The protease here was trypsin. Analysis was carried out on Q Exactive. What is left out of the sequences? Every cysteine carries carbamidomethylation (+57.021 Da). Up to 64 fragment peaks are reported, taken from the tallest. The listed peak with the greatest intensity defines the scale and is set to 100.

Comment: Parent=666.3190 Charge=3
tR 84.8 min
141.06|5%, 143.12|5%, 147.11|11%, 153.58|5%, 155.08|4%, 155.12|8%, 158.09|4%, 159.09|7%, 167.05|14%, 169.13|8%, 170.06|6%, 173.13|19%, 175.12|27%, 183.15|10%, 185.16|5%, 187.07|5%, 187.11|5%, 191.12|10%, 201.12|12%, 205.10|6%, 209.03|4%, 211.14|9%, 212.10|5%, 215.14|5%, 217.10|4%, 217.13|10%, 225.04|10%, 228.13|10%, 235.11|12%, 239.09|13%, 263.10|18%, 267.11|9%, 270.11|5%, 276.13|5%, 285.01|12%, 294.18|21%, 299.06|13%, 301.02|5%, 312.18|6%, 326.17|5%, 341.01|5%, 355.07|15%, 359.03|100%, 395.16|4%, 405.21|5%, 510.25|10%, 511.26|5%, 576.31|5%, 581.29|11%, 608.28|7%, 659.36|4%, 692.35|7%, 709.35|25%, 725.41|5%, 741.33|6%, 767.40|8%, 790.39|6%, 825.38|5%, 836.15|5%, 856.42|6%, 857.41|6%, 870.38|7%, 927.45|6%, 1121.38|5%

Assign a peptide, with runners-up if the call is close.
FDMPLHEVTAFGAASEFK
Probability: 99%

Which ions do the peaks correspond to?
147.11 → y1
235.11 → a2
263.10 → b2
276.13 → internal AFG
294.18 → y2
405.21 → y3-H2O
510.25 → y4
576.31 → internal PLHEV
581.29 → y5
709.35 → y7
741.33 → b6
856.42 → y8
870.38 → b7
927.45 → y9

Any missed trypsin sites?
No missed sites.

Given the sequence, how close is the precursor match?
Taking 666.3206 as the calculated m/z, the error equals -2.4 ppm.